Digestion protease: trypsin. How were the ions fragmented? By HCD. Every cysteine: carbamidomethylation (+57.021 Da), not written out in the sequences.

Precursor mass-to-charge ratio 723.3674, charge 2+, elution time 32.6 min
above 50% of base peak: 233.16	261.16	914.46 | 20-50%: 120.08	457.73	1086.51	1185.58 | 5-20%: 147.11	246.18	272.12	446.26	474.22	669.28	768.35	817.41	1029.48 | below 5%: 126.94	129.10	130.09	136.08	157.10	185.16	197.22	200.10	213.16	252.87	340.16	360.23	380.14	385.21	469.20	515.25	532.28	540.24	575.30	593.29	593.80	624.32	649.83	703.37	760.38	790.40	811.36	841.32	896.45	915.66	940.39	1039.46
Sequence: FLVGDPGGQEAEVK (0.99)
PTMs: none
Monoisotopic mass: 1444.7198 Da
Explained intensity: 89%
Bonds covered: 12 of 13
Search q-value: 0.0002
Precursor neutral mass: 1444.720 Da
Stretches of unproven order: A11-E12
What each peak is: y9 914.46 | b2 261.16 | a2 233.16 | y11 1086.51 | immonium F 120.08 | y9 2+ 457.73 | y12 1185.58 | internal VGD 272.12 | y8 817.41 | y2 246.18 | y1 147.11 | y10 1029.48 | y4 446.26 | y7 760.38 | b3 360.23 | b5 532.28 | internal LV-CO 185.16 | y9-H2O 896.45 | internal LVGD 385.21 | y10 2+ 515.25 | y1-NH3 130.09 | internal PGGQE 469.20 | y1-H2O 129.10 | internal LV 213.16 | y5 575.30 | internal PGGQEA 540.24 | internal VG 157.10 | y6 703.37 | y12 2+ 593.29 | y13 2+ 649.83